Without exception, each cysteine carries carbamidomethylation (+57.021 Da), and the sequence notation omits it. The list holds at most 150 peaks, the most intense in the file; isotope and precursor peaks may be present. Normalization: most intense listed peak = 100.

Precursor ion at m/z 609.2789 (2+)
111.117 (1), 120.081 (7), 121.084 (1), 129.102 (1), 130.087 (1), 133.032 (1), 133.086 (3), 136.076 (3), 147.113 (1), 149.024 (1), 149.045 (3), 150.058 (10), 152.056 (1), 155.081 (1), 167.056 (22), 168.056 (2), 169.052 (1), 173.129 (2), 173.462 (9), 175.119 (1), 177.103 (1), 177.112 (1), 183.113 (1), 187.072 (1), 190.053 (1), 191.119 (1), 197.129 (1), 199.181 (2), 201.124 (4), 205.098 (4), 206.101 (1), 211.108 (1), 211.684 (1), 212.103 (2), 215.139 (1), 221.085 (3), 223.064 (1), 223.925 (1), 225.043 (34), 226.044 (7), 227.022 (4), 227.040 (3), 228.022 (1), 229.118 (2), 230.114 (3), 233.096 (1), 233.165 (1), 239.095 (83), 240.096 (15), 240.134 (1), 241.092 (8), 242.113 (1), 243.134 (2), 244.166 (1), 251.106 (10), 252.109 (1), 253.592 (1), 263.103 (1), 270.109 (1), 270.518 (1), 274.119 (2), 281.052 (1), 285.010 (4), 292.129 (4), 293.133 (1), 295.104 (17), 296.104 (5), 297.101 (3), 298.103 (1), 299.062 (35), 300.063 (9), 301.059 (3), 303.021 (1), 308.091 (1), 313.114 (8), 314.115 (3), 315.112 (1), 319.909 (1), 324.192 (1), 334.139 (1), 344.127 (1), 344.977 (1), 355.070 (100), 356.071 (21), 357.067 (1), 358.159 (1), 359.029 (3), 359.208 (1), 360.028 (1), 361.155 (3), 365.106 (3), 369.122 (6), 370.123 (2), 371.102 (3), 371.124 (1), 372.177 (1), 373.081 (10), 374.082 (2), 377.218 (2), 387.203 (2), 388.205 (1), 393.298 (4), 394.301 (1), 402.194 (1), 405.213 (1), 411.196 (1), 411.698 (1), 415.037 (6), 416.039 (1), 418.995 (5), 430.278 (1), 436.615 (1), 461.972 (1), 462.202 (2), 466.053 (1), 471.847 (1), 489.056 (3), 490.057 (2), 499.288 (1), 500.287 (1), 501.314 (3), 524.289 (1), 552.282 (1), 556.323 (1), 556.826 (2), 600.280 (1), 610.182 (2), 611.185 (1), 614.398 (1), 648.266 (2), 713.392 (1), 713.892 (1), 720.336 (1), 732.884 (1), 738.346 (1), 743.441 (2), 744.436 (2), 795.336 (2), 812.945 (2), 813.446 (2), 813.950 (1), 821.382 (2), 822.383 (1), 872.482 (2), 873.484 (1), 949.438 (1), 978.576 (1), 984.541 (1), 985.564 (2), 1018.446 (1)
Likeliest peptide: FGSLFDATQTM
P(correct): 0.90
Other candidates: nothing close
Calculated mass: 1216.5434 Da
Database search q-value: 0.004
Measured neutral mass: 1216.543 Da
Fragment annotation: y1 +M (150.058) | y2 +T (251.106) | b2 +FG (205.098) | b3 +S (292.129) | b4 +L (405.213) | b5 +F (552.282) | b7 +DA (738.346) | y2-18 (233.096) | y3-18 (361.155) | y4-18 (462.202) | y6-18 (648.266) | y7-18 (795.336) | b3-18 (274.119) | b4-18 (387.203) | b7-18 (720.336) | b8-18 (821.382) | b9-18 (949.438) | a2 (177.103) | a4 (377.218) | a5 (524.289) | parent-18(2+) (600.280) | imm(F) (120.081) | imm(F)+i (121.084) | b2+i (206.101) | y2+i (252.109) | b3+i (293.133) | b4-18+i (388.205) | b8-18+i (822.383)

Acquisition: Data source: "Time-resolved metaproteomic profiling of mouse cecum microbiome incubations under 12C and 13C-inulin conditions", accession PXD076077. The protein sample was treated with trypsin for digestion. The peptide ions were fragmented by HCD; the mass spectrometer was Orbitrap Fusion.